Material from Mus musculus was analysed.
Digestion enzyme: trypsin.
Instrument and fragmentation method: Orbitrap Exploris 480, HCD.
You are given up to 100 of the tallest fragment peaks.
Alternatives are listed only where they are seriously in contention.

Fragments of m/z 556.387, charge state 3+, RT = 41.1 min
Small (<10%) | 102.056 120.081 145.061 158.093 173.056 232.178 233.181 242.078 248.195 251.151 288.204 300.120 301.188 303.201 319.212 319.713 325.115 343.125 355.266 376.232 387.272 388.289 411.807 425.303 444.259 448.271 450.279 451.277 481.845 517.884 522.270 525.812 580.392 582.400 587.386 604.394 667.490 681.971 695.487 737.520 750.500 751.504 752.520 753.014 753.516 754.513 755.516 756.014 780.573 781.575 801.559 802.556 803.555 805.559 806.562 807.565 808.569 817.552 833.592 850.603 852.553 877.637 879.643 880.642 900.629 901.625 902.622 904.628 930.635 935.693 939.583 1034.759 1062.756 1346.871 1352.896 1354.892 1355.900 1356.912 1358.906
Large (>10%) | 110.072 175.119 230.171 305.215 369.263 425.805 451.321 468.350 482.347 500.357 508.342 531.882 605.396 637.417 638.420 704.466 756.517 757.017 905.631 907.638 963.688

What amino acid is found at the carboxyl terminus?
K = lysine.

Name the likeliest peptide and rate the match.
(tmtpro)-K(tmtpro)LLVPGK(tmtpro)
Reliability: confident, 99%

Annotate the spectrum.
451.321 y(1)
508.342 y(2)
605.396 y(3)
303.201 y(3)++
704.466 y(4)
817.552 y(5)
930.635 y(6)
737.520 b(1)
369.263 b(1)++
850.603 b(2)
425.805 b(2)++
963.688 b(3)
482.347 b(3)++
1062.756 b(4)
531.882 b(4)++
587.386 y(3)-H2O
935.693 a(3)
1034.759 a(4)
305.215 whole tag

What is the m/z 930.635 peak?
m/z: 930.635 | Ion: y(6) | Description: the last 6 residues (LLVPGK), charge 1+

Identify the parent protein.
Vacuolar protein sorting-associated protein 29 (Vps29, Q9QZ88), residues 24 to 30.

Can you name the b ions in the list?
b1, b2, b3 and b4.